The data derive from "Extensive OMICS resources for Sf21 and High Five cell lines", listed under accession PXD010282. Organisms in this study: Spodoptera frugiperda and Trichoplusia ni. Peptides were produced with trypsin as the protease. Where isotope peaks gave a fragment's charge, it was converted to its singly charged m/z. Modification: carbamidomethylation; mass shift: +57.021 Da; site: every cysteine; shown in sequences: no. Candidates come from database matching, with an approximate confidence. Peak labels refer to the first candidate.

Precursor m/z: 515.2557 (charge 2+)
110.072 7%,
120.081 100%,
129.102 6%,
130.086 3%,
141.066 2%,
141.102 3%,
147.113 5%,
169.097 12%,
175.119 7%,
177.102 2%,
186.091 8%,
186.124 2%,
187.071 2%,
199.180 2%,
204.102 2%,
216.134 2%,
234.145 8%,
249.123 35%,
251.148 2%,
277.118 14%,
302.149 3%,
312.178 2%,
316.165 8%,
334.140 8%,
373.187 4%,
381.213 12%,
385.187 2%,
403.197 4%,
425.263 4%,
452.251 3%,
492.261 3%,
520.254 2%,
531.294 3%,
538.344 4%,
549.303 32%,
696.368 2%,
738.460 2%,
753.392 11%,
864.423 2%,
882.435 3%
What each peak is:
120.081 F immonium
129.102 y1-H2O
130.086 y1-NH3
141.102 int(PA-CO)
147.113 y1
169.097 int(PA)
187.071 int(EG)
216.134 y2-H2O
234.145 y2
249.123 a2
277.118 b2
302.149 int(GFP)
316.165 int(FPA)
334.140 b3
373.187 int(GFPA)
381.213 y3
403.197 int(PAFS)
452.251 y4
531.294 y5-H2O
549.303 y5
696.368 y6
753.392 y7
864.423 y8-H2O
882.435 y8
Match: FEGFPAFSK
Posterior probability: 0.99
Other contenders: none close
Modifications: none
Molecular formula: C51H68N10O13
Intensity explained: 84%
Bonds covered: 8 of 8
Stretches of unproven order: none